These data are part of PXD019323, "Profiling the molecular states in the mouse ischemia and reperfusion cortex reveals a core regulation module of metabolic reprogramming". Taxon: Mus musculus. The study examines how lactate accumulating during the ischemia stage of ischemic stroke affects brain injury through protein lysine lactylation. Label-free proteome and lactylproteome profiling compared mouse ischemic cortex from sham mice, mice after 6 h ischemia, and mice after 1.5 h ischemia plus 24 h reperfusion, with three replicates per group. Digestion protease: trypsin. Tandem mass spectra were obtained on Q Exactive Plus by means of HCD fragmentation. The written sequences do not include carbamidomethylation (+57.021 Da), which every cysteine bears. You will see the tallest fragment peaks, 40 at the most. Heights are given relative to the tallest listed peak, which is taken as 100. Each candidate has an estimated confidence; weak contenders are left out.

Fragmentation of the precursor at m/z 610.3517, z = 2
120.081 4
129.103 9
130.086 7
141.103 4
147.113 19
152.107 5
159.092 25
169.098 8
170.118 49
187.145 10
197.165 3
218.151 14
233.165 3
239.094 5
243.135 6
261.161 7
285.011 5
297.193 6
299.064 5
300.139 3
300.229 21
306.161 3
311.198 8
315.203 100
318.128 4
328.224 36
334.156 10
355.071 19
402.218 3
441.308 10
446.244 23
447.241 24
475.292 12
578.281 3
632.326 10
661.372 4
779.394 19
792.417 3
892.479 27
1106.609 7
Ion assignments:
ion	m/z
y(1)	147.11
y(2)	218.15
y(3)	315.20
y(4)	446.24
y(5)	632.33
y(6)	779.39
y(7)	892.48
y(8)	1106.61
b(2)	328.22
b(3)	441.31
y(1)-H2O	129.10
y(1)-NH3	130.09
y(3)-H2O	297.19
b(2)-NH3	311.20
a(2)	300.23
int(PA-CO)	141.10
int(PA)	169.10
int(LF-CO)	233.17
int(LF)	261.16
int(MPA)	300.14
int(FW-CO)	306.16
int(WM)	318.13
int(FW)	334.16
int(LFW)	447.24
int(K[hydroxyisobutyryl]LF)	475.29
int(LFWM)	578.28
int(K[hydroxyisobutyryl]LFW)	661.37
immonium F	120.08
immonium W	159.09
Assignment: IK[hydroxyisobutyryl]LFWMPAK (0.90)
PTMs: hydroxyisobutyrylation on K2; Elemental formula: C61H94N12O12S; Calculated mass: 1218.6835 Da; Precursor mass error: +4.4 ppm; Share of listed intensity explained: 79%; Bond coverage: 8 of 8; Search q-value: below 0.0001; Residues whose order the peaks leave open: none